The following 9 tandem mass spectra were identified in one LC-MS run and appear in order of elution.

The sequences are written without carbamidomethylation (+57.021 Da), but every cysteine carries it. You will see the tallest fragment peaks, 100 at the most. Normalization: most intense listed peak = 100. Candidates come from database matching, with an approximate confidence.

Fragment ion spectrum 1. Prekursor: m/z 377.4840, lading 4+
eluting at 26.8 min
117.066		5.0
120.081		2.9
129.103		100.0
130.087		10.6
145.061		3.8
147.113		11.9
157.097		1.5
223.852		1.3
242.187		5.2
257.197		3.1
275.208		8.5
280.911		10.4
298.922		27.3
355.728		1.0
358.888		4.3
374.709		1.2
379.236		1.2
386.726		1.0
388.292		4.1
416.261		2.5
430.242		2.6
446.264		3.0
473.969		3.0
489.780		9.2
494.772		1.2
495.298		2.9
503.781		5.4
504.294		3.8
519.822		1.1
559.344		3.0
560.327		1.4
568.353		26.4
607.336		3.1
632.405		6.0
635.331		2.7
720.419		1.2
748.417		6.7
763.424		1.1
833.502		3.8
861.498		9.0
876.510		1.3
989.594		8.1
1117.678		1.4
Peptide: SGVKPFRSFLLKK
Est. probability: 99%
Monoisotopic mass: 1505.9082 Da
Peak identities: a2 = 117.066, Imm-F = 120.081, y1-H2O = 129.103, y1-NH3 = 130.087, b2 = 145.061, y1 = 147.113, y2-H2O = 257.197, y2 = 275.208, y12^4+ = 355.728, y9^3+ = 379.236, b7^2+ = 386.726, y3 = 388.292, b8^2+ = 430.242, y12^3+ = 473.969, b9-H2O^2+ = 494.772, b9^2+ = 503.781, internal RSFL = 504.294, y8^2+ = 519.822, y9-H2O^2+ = 559.344, b10^2+ = 560.327, y9^2+ = 568.353, y10^2+ = 632.405, internal PFRSF = 635.331, internal PFRSFL = 748.417, y9-H2O = 1117.678

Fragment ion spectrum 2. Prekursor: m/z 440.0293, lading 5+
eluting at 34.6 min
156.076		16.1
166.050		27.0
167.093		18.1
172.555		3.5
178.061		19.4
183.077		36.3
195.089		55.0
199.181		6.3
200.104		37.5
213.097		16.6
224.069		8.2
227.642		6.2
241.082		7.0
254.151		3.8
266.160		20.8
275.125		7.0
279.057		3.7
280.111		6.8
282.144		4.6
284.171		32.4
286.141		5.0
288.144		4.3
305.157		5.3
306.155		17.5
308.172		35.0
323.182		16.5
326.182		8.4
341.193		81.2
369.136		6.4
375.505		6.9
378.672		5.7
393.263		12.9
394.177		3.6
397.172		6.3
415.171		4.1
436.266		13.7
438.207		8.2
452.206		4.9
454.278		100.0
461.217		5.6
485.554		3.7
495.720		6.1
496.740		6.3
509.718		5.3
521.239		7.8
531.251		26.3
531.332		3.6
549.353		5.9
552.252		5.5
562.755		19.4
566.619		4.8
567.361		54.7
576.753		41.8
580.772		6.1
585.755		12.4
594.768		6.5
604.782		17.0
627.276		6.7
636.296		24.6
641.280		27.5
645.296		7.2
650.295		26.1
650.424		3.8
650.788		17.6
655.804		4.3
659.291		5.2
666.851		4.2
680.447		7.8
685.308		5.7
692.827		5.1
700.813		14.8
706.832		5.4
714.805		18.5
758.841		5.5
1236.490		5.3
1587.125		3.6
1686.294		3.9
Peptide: AQEGLDIHHHACFLLLGHK
Est. probability: 99%
Monoisotopic mass: 2195.1058 Da
Peak identities: b2-NH3 = 183.077, b2 = 200.104, y4^2+ = 227.642, y2-H2O = 266.160, y2 = 284.171, internal GLD = 286.141, internal LGH = 308.172, y3-H2O = 323.182, y3 = 341.193, b4-NH3 = 369.136, y4-H2O = 436.266, y4 = 454.278, y5 = 567.361, y11^2+ = 666.851, y6 = 680.447, b12^2+ = 685.308, b13^2+ = 758.841

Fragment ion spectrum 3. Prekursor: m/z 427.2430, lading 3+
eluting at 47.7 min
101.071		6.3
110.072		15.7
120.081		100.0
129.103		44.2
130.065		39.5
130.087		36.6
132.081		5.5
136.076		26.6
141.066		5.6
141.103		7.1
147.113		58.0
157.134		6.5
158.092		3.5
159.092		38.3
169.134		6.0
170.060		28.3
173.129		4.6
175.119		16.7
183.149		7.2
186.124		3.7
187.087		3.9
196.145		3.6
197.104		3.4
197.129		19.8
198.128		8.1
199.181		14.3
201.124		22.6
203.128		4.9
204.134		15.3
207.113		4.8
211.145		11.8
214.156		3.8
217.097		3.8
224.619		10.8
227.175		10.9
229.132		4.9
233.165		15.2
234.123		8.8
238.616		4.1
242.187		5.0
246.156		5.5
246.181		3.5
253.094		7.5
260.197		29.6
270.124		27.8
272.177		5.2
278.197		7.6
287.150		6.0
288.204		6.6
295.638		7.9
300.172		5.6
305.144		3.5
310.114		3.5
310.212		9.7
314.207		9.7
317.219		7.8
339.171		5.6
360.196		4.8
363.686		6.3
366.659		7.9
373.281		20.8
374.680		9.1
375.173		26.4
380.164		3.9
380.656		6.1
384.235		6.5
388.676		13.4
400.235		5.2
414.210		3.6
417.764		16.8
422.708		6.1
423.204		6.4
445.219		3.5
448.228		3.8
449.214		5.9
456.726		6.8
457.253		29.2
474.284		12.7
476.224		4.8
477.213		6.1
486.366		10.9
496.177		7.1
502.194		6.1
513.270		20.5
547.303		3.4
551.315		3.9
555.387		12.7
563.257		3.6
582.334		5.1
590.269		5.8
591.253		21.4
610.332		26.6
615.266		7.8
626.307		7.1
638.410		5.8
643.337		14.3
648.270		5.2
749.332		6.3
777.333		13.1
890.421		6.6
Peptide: QLDHNWLLLK
Est. probability: 90%
Monoisotopic mass: 1278.7085 Da
Peak identities: a1 = 101.071, Imm-H = 110.072, y1-H2O = 129.103, y1-NH3 = 130.087, y1 = 147.113, Imm-W = 159.092, a2 = 214.156, b4-H2O^2+ = 238.616, y2-H2O = 242.187, y2 = 260.197, b5-H2O^2+ = 295.638, b3-H2O = 339.171, y3 = 373.281, b6-H2O^2+ = 388.676, internal NWL = 414.210, b7-H2O^2+ = 445.219, b4-H2O = 476.224, b4-NH3 = 477.213, y4 = 486.366, b5-H2O = 590.269, b5-NH3 = 591.253, b6-NH3 = 777.333, b7-NH3 = 890.421

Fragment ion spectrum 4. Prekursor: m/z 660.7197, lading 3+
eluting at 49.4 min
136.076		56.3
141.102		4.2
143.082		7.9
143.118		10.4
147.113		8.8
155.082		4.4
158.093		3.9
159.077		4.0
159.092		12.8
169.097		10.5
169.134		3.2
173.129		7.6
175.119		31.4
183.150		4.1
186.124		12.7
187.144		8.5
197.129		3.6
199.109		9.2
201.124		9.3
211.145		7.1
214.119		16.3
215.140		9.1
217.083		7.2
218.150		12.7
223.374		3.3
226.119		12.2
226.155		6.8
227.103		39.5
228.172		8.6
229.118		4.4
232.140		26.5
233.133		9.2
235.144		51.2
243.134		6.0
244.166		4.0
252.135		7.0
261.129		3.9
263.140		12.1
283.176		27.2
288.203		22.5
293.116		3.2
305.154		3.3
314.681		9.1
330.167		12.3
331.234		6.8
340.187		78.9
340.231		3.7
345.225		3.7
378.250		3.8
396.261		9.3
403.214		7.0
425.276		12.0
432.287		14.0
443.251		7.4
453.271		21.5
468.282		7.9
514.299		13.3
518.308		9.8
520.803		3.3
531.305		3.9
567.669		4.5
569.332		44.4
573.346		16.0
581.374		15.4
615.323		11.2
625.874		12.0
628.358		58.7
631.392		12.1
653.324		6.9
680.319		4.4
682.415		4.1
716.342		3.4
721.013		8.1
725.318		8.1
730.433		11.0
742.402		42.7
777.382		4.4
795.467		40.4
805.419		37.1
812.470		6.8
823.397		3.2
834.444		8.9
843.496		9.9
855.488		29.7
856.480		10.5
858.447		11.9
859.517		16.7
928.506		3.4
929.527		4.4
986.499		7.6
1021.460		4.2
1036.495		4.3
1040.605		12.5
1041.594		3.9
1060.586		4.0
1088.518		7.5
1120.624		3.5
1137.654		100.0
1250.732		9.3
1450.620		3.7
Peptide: YVKPELLPGKINPWIGR
Est. probability: 99%
Monoisotopic mass: 1979.1357 Da | From protein: Heat shock protein Hsp88 (BJF96_g2480, A0A2J8CB36) | Location: 446-462 | Species: Verticillium dahliae
Peak identities: Imm-Y = 136.076, internal PG = 155.082, y1-NH3 = 158.093, Imm-W = 159.092, y1 = 175.119, internal LP-CO = 183.150, internal GK = 186.124, internal PE-CO = 199.109, internal LP = 211.145, internal EL-CO = 215.140, internal KP = 226.155, internal PE = 227.103, internal VK = 228.172, y2 = 232.140, a2 = 235.144, internal EL = 243.134, b2 = 263.140, internal PGK = 283.176, y5^2+ = 314.681, internal PEL = 340.187, y3 = 345.225, internal LPGK = 396.261, internal PELL = 453.271, internal KPEL = 468.282, y9^2+ = 520.803, y4 = 531.305, y10^2+ = 569.332, y15^3+ = 573.346, y11^2+ = 625.874, y5 = 628.358, y12^2+ = 682.415, y6 = 742.402, y14^2+ = 795.467, b7 = 843.496, y7 = 855.488, y15^2+ = 859.517, y9 = 1040.605, y10-NH3 = 1120.624, y10 = 1137.654, y11 = 1250.732

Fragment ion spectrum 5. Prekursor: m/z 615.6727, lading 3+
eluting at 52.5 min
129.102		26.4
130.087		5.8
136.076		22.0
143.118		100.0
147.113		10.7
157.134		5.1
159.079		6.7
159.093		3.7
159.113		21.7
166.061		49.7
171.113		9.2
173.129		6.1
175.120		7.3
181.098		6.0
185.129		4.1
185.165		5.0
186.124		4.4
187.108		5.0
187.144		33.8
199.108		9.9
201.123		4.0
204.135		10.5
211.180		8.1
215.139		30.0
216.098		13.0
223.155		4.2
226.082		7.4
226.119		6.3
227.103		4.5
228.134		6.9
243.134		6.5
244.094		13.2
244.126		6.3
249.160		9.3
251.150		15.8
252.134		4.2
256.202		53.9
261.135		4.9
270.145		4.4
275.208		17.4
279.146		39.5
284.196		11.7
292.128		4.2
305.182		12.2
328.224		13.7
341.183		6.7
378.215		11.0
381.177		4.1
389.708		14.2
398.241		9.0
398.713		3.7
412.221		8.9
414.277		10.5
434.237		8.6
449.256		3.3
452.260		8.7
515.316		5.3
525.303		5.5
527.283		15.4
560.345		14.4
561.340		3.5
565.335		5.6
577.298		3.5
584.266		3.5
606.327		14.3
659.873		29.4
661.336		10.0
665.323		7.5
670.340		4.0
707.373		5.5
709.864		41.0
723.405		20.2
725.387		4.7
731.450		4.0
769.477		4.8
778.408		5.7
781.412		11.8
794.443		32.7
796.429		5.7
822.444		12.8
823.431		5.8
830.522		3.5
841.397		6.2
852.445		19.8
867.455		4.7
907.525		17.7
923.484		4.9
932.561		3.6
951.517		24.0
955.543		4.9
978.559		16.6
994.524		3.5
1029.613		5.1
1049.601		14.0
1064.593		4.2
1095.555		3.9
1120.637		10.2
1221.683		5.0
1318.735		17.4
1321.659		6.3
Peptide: TILVPPETATPNWHLR
Est. probability: 99%
Monoisotopic mass: 1843.9945 Da
Peak identities: Imm-W = 159.093, y1 = 175.120, a2 = 187.144, b2 = 215.139, b3 = 328.224, y11^2+ = 661.336, y12^2+ = 709.864, y5 = 725.387, y6 = 822.444, y7 = 923.484, y8 = 994.524, y9 = 1095.555, b11 = 1120.637, y11 = 1321.659

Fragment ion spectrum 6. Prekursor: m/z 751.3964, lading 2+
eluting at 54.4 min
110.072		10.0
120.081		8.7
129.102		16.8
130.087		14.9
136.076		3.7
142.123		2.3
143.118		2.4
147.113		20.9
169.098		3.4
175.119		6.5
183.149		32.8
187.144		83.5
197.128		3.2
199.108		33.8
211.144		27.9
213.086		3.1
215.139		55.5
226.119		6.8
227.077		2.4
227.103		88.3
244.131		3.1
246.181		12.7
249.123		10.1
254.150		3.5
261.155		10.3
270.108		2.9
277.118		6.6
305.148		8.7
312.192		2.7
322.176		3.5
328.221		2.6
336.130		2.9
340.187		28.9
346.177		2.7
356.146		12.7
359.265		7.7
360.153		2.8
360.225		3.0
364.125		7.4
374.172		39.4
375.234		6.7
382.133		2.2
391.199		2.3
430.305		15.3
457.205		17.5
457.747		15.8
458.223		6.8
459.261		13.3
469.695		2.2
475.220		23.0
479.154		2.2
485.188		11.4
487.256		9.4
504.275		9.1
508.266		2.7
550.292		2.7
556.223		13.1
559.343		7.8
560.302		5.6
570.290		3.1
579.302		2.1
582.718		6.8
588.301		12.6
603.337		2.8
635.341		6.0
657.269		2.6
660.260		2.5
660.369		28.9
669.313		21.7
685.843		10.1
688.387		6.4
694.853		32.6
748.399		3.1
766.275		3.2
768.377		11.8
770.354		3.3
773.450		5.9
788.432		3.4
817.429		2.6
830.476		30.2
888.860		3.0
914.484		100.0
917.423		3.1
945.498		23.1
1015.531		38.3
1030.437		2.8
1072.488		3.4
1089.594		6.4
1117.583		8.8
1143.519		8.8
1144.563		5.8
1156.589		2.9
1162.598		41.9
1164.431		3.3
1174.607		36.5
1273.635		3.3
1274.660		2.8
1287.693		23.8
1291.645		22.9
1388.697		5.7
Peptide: LPEFTPEEEALVK
Est. probability: 99%
Monoisotopic mass: 1500.7712 Da | From protein: beta-glucosidase (BJF96_g4595, A0A2J8ER79) | Location: 285-297 | Species: Verticillium dahliae
Peak identities: Imm-F = 120.081, y1-H2O = 129.102, y1-NH3 = 130.087, y1 = 147.113, a2 = 183.149, b2 = 211.144, y2 = 246.181, a3 = 312.192, b3-H2O = 322.176, b3 = 340.187, internal FTP = 346.177, internal PEE = 356.146, y3 = 359.265, internal PEF = 374.172, y4 = 430.305, y8^2+ = 457.747, a4 = 459.261, internal PEFT = 475.220, internal PEEE = 485.188, b4 = 487.256, y9^2+ = 508.266, internal PEEEA = 556.223, y5 = 559.343, b5-H2O = 570.290, b5 = 588.301, internal PEEEAL = 669.313, y12-H2O^2+ = 685.843, y6 = 688.387, y12^2+ = 694.853, y7 = 817.429, y8 = 914.484, y9 = 1015.531, b9 = 1072.488, b10 = 1143.519, y10 = 1162.598, y11-H2O = 1273.635, y11 = 1291.645, y12 = 1388.697

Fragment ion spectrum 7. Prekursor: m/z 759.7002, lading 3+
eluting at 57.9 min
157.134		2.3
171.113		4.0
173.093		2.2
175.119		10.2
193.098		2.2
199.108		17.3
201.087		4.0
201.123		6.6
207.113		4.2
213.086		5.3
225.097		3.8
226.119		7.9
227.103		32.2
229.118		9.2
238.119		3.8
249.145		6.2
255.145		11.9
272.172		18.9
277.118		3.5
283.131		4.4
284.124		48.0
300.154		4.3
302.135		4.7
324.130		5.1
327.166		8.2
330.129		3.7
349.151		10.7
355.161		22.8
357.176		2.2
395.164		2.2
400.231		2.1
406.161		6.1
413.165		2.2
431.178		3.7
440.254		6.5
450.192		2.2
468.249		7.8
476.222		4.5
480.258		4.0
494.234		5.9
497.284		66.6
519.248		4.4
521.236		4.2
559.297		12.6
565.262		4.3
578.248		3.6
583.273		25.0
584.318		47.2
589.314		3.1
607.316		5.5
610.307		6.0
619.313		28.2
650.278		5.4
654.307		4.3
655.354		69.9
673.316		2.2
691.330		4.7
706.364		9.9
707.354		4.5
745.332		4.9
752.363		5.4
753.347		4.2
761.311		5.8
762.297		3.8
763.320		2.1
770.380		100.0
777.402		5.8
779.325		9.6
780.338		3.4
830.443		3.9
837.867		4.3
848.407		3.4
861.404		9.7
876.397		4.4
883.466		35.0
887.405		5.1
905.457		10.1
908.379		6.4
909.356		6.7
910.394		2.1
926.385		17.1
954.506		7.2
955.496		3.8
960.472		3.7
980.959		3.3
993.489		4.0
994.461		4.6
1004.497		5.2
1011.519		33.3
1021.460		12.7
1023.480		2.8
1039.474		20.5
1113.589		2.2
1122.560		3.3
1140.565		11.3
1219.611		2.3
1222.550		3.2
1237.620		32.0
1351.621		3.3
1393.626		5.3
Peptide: YGQTAEEFLPEGALDASPQPR via the M+1 peak
Est. probability: 90%
Monoisotopic mass: 2275.0757 Da
Peak identities: internal TA = 173.093, y1 = 175.119, a2 = 193.098, internal PE-CO = 199.108, internal AE = 201.087, internal LD-CO = 201.123, internal PQ = 226.119, internal PE = 227.103, internal LD = 229.118, y4^2+ = 249.145, y2-NH3 = 255.145, y2 = 272.172, internal EF = 277.118, internal PEG = 284.124, internal ALD = 300.154, internal TAE = 302.135, internal AEE = 330.129, b3 = 349.151, internal PEGA = 355.161, internal GALD = 357.176, y3 = 400.231, internal EEF = 406.161, internal TAEE = 431.178, internal PEGAL = 468.249, y4-NH3 = 480.258, y4 = 497.284, internal EEFL = 519.248, b5 = 521.236, internal PEGALD = 583.273, y5 = 584.318, y12-H2O^2+ = 610.307, y12^2+ = 619.313, b6 = 650.278, y6 = 655.354, y7-H2O = 752.363, y7-NH3 = 753.347, b7-H2O = 761.311, b7-NH3 = 762.297, y7 = 770.380, b7 = 779.325, y8 = 883.466, b8-H2O = 908.379, b8-NH3 = 909.356, b8 = 926.385, y9 = 954.506, y10 = 1011.519, b9-H2O = 1021.460, b9 = 1039.474, y11-H2O = 1122.560, y11 = 1140.565, y12-H2O = 1219.611, y12 = 1237.620, b13 = 1393.626

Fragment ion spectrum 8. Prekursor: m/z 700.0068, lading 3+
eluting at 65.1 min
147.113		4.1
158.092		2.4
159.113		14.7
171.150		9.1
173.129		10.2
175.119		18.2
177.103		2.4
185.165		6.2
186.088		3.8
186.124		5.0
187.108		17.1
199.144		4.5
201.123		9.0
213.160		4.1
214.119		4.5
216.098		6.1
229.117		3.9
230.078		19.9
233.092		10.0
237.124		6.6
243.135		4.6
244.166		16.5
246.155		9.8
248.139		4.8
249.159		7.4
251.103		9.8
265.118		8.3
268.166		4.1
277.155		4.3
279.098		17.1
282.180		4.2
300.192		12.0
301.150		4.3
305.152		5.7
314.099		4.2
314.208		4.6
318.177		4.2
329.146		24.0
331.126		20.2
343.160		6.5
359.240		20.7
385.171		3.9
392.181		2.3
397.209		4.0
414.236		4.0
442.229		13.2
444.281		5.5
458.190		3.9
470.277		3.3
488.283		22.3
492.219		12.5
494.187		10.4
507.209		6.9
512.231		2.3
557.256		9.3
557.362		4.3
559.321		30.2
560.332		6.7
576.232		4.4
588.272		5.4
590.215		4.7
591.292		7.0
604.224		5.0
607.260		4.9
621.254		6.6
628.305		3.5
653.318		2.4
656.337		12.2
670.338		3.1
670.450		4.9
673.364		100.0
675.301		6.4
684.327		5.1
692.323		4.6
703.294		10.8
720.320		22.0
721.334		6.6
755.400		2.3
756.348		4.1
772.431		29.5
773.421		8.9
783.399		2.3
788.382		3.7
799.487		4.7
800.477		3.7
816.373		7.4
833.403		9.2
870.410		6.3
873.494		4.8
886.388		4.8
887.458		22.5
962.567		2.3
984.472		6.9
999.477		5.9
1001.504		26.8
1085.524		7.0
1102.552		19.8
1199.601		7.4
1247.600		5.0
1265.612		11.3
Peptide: YDIDNVLYTNDVNAELAR
Est. probability: 99%
Monoisotopic mass: 2097.0015 Da
Peak identities: y1-NH3 = 158.092, y1 = 175.119, internal VL-CO = 185.165, internal NA = 186.088, internal NV-CO = 186.124, internal DI-CO = 201.123, internal VL = 213.160, internal NV = 214.119, internal TN = 216.098, internal DI = 229.117, internal DN = 230.078, internal YT-CO = 237.124, internal EL = 243.135, y2 = 246.155, internal LY-CO = 249.159, a2 = 251.103, internal YT = 265.118, internal LY = 277.155, b2 = 279.098, internal DNV = 329.146, internal TND = 331.126, internal IDN = 343.160, y3 = 359.240, b3 = 392.181, internal IDNV = 442.229, internal DIDN = 458.190, y4-H2O = 470.277, y4 = 488.283, internal YTND = 494.187, b4 = 507.209, y5 = 559.321, b5-NH3 = 604.224, b5 = 621.254, y6-NH3 = 656.337, y6 = 673.364, a6 = 692.323, b6-NH3 = 703.294, b6 = 720.320, y7-NH3 = 755.400, y7 = 772.431, b7-NH3 = 816.373, b7 = 833.403, y8 = 887.458, y9-NH3 = 984.472, y9 = 1001.504, y10-NH3 = 1085.524, y10 = 1102.552, y11-H2O = 1247.600, y11 = 1265.612

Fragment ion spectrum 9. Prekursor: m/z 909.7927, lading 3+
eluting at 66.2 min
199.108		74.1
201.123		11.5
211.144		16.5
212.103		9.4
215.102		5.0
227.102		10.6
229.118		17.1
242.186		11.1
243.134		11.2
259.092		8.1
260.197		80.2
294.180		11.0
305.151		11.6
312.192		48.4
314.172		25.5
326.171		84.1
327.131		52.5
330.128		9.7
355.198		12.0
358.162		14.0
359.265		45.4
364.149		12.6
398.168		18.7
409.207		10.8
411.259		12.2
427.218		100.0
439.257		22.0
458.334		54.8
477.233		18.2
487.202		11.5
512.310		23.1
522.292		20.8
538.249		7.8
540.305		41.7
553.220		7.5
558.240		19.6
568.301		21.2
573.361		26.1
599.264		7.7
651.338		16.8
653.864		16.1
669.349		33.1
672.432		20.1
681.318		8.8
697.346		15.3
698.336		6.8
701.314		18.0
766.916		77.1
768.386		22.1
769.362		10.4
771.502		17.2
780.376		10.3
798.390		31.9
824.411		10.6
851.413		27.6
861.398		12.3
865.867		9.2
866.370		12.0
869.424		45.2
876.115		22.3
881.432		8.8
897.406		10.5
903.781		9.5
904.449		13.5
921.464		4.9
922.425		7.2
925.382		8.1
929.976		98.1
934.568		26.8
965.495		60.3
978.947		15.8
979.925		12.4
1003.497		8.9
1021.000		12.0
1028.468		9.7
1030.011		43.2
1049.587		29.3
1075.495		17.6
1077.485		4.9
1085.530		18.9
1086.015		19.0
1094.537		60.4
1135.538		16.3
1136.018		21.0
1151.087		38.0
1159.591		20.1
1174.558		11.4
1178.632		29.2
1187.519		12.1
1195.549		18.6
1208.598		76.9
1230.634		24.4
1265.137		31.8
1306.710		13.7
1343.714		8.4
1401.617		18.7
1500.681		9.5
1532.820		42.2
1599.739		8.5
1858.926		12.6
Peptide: TPIDLEEAPNDPEKEDYVVDVVLK
Est. probability: 98%
Monoisotopic mass: 2726.3538 Da | From protein: Pyruvate decarboxylase (BJF96_g10023, A0A2J8D0J1) | Location: 191-214 | Species: Verticillium dahliae
Peak identities: b2 = 199.108, internal ID-CO = 201.123, internal PI = 211.144, internal PN = 212.103, internal VD = 215.102, internal PE = 227.102, internal ID = 229.118, y2-H2O = 242.186, internal LE = 243.134, internal EE = 259.092, y2 = 260.197, b3-H2O = 294.180, b3 = 312.192, internal VVD = 314.172, internal PID = 326.171, internal PND = 327.131, internal EEA = 330.128, internal PEK = 355.198, internal DLE = 358.162, y3 = 359.265, internal APND = 398.168, b4-H2O = 409.207, b4 = 427.218, internal PIDL = 439.257, y4 = 458.334, internal DYVV = 477.233, internal DLEE = 487.202, a5 = 512.310, b5-H2O = 522.292, b5 = 540.305, internal PIDLE = 568.301, y5 = 573.361, internal PEKED = 599.264, b6-H2O = 651.338, y11^2+ = 653.864, b6 = 669.349, y6 = 672.432, internal PNDPEK = 681.318, internal PIDLEE = 697.346, y13^2+ = 766.916, y7 = 771.502, b7-H2O = 780.376, b7 = 798.390, b8-H2O = 851.413, b8 = 869.424, y23^3+ = 876.115, b16^2+ = 897.406, p-H2O^3+ = 903.781, y16-NH3^2+ = 921.464, y16^2+ = 929.976, y8 = 934.568, y17^2+ = 965.495, b17^2+ = 978.947, y18-H2O^2+ = 1021.000, b18^2+ = 1028.468, y18^2+ = 1030.011, y9 = 1049.587, y19-H2O^2+ = 1085.530, y19-NH3^2+ = 1086.015, y19^2+ = 1094.537, b20^2+ = 1135.538, y20^2+ = 1151.087, y10 = 1178.632, b11 = 1195.549, y21^2+ = 1208.598, y22^2+ = 1265.137, y11 = 1306.710, y13 = 1532.820, y16 = 1858.926

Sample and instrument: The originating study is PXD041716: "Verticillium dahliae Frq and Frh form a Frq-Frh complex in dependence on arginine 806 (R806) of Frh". The sample material stems from Verticillium dahliae JR2. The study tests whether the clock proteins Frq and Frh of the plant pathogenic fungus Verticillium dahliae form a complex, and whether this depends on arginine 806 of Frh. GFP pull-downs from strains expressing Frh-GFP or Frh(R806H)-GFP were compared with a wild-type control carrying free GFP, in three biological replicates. Sample conditions: strain: JR2; material: mycelium; medium: simulated xylem medium (liquid); time: 2 days. The enzyme used for digestion was trypsin. Instrument used: Q Exactive HF. Fragmentation used: HCD.